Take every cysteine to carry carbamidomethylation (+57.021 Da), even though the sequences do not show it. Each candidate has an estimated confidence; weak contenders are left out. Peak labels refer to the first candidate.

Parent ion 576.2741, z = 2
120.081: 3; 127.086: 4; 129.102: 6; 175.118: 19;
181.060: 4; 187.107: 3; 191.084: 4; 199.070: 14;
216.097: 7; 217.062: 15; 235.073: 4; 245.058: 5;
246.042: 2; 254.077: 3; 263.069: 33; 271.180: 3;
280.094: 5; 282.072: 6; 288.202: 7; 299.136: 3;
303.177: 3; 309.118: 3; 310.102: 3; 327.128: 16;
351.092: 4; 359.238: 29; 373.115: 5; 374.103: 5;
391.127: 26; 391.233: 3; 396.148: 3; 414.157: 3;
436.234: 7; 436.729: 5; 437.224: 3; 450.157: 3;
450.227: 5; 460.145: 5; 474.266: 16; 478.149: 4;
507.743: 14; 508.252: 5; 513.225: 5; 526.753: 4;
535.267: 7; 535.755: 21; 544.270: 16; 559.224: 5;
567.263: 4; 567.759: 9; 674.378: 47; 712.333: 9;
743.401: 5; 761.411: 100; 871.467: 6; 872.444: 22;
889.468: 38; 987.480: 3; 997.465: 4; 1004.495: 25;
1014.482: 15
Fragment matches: [(761.411, "y7"), (674.378, "y6"), (889.468, "y8"), (263.069, "b2"), (359.238, "y3"), (391.127, "b3"), (1004.495, "y9"), (872.444, "y8-NH3"), (175.118, "y1"), (327.128, "b3-CH4SO"), (544.270, "parent-CH4SO++"), (474.266, "y4"), (199.070, "b2-CH4SO"), (567.759, "parent-NH3++"), (436.234, "y8-H2O++"), (288.202, "y2"), (216.097, "internal QS"), (460.145, "b4-H2O"), (245.058, "b2-H2O"), (436.729, "y8-NH3++"), (373.115, "b3-H2O"), (743.401, "y7-H2O"), (374.103, "b3-NH3"), (513.225, "b5-CH4SO"), (567.263, "parent-H2O++"), (235.073, "a2"), (414.157, "b4-CH4SO"), (187.107, "internal SV")]
Proposed sequence: M[Oxidation]DQSVTDAIR - 0.99
Theoretical neutral mass: 1150.5288 Da | Precursor mass error: +4.2 ppm | Explained intensity: 72% | Protein match: CDK5RAP3 protein homolog (cdkr-3, Q9U2Y2) | Protein positions: 134-143 | Protein's organism: Caenorhabditis elegans | Observed mass: 1150.534 Da

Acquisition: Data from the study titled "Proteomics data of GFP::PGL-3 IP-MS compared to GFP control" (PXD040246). This sample is of Caenorhabditis elegans origin. Sample conditions: material: embryos; treatment: heat stress (26 °C); extract: GFP-Trap immunoprecipitation. For digestion, trypsin was used. MS/MS on Orbitrap Exploris 480, fragmentation by HCD.